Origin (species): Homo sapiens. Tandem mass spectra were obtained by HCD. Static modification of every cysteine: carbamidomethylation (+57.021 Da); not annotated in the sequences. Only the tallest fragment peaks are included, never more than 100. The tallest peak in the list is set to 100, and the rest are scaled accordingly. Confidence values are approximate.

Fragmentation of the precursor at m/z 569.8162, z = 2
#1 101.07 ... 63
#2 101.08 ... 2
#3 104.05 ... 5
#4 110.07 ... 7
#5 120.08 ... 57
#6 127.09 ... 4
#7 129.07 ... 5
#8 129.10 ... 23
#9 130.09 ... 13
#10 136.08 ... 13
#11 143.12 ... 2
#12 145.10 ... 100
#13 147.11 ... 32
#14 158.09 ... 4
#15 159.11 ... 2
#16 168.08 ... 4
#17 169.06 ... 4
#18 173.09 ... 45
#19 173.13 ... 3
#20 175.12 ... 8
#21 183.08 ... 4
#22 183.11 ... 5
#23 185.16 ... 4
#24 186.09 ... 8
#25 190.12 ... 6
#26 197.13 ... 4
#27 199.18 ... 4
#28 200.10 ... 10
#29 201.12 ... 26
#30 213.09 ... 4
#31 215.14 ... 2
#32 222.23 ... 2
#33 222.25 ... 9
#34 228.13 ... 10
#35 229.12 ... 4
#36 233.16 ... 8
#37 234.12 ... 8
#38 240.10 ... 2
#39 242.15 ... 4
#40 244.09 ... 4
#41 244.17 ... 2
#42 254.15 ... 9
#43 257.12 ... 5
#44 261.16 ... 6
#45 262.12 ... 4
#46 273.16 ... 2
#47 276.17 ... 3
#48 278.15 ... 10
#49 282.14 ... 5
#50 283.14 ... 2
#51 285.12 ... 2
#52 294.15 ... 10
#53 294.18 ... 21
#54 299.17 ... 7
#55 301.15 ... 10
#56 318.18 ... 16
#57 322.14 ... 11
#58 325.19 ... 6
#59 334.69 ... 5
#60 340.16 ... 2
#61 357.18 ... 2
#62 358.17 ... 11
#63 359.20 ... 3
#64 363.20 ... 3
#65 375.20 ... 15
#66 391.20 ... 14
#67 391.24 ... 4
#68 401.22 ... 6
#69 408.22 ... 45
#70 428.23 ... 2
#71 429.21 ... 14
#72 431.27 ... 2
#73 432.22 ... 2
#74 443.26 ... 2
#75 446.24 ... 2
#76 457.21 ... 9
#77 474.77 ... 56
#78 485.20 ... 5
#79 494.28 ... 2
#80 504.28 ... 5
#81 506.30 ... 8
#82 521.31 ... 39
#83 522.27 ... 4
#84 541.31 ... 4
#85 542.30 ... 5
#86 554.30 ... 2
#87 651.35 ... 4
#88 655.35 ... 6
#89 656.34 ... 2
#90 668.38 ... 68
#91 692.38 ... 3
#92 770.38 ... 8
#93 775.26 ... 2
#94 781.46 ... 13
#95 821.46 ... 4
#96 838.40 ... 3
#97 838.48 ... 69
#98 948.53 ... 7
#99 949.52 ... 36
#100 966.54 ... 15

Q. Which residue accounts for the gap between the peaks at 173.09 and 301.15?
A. Between the peaks lies a gap of 128.06, matching glutamine (Q), for which the residue mass is 128.06.

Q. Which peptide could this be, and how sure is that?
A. TAQGIFLNFK 99%

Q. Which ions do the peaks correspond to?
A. immonium Q (101.07), immonium F (120.08), y1-H2O (129.10), y1-NH3 (130.09), a2 (145.10), y1 (147.11), internal QG-CO (158.09), b2 (173.09), internal QG (186.09), internal AQ (200.10), internal LN (228.13), internal IF-CO (233.16), internal NF-CO (234.12), internal AQG (257.12), internal IF (261.16), internal NF (262.12), a3 (273.16), y2-H2O (276.17), b3-H2O (283.14), y2 (294.18), internal QGI (299.17), b3 (301.15), internal GIF (318.18), y5++ (334.69), b4-H2O (340.16), b4 (358.17), internal FLN (375.20), y3-NH3 (391.20), y6++ (391.24), y3 (408.22), internal GIFL (431.27), internal QGIF (446.24), y4-NH3 (504.28), y4 (521.31), internal FLNF (522.27), y5-NH3 (651.35), y5 (668.38), y6 (781.46), y7-NH3 (821.46), y7 (838.48), y8-NH3 (949.52), y8 (966.54)

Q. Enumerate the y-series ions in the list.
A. y1, y2, y3, y4, y5, y6, y7 and y8.

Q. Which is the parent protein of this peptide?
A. Glycine--tRNA ligase (GARS1, P41250), residues 300 to 309.